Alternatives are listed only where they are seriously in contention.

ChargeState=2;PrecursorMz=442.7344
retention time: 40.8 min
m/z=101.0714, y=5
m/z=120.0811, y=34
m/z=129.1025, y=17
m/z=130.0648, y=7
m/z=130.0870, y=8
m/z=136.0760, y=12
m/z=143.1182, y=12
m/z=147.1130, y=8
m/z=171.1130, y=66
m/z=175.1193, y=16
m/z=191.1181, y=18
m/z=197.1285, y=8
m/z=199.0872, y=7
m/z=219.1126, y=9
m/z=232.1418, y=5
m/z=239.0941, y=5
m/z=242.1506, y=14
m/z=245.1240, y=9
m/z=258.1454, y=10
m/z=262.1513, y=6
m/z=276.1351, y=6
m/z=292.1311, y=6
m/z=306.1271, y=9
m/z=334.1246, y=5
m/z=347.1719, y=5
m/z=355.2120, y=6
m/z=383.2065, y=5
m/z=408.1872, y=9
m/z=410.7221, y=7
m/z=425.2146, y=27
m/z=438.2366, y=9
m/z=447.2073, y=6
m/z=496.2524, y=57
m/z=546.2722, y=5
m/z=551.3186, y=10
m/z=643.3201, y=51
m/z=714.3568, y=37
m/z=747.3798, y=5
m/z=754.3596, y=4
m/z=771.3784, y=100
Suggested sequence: LGAFAYSR
Match probability: 0.99
Mods: none
Formula: C41H61N11O11
Calculated monoisotopic mass: 883.4552 Da
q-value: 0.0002
Protein match: Ribosomal protein uS12 methylthiotransferase RimO (rimO, Q18BJ2)
Observed mass: 883.454 Da
Ion assignments:
m/z 771.3784: y7
m/z 171.1130: b2
m/z 496.2524: y4
m/z 643.3201: y5
m/z 714.3568: y6
m/z 120.0811: immonium F
m/z 425.2146: y3
m/z 191.1181: int AF-CO
m/z 175.1193: y1
m/z 242.1506: b3
m/z 143.1182: a2
m/z 136.0760: immonium Y
m/z 219.1126: int AF
m/z 408.1872: y3-NH3
m/z 245.1240: y2-NH3
m/z 262.1513: y2
m/z 276.1351: int GAF
m/z 347.1719: int GAFA
m/z 754.3596: y7-NH3

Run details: Origin (species): Clostridioides difficile 630. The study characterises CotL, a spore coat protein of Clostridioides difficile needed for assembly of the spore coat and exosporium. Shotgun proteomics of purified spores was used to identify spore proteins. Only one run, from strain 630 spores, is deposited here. Sample details: strain: 630; material: spores; extract: total spore proteins, urea 8 M. Protein cleavage by trypsin. Instrument and fragmentation method: Q Exactive HF, HCD.